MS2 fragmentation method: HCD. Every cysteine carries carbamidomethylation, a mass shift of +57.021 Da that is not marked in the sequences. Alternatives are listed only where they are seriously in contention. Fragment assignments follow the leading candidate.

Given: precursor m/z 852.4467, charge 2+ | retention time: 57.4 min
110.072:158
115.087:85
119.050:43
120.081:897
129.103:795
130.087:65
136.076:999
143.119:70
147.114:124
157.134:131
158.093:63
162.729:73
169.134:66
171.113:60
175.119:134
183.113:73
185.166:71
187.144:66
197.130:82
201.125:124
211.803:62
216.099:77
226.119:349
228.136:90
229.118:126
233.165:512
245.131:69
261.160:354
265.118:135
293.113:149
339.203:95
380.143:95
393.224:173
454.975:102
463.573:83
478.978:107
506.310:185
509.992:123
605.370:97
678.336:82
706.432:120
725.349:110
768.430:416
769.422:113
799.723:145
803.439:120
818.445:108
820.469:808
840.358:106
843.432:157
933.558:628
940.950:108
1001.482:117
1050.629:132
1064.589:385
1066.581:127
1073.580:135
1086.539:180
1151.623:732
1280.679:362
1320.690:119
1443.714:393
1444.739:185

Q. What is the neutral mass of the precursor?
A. With 1.00728 as the proton mass, (m/z − 1.00728) × 2 = 1702.879 Da.

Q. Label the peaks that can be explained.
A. 120.081 = imm F | 136.076 = imm Y | 158.093 = y1-NH3 | 175.119 = y1 | 183.113 = internal TV-H2O | 201.125 = internal TV | 216.099 = internal NT | 228.136 = internal LN | 233.165 = a2 | 245.131 = internal ML | 261.160 = b2 | 265.118 = internal YE-CO | 293.113 = internal YE | 380.143 = internal YES | 393.224 = y3 | 506.310 = y4 | 605.370 = y5 | 706.432 = y6 | 803.439 = y7-NH3 | 820.469 = y7 | 843.432 = prec-H2O++ | 933.558 = y8 | 1064.589 = y9 | 1151.623 = y10 | 1280.679 = y11 | 1443.714 = y12

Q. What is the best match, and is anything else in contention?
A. LFYESMLNTVIFAR
How sure: very strong

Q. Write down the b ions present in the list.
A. b2.

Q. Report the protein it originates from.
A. Protein arginine N-methyltransferase 8 (PRMT8, Q9NR22), residues 191 to 204.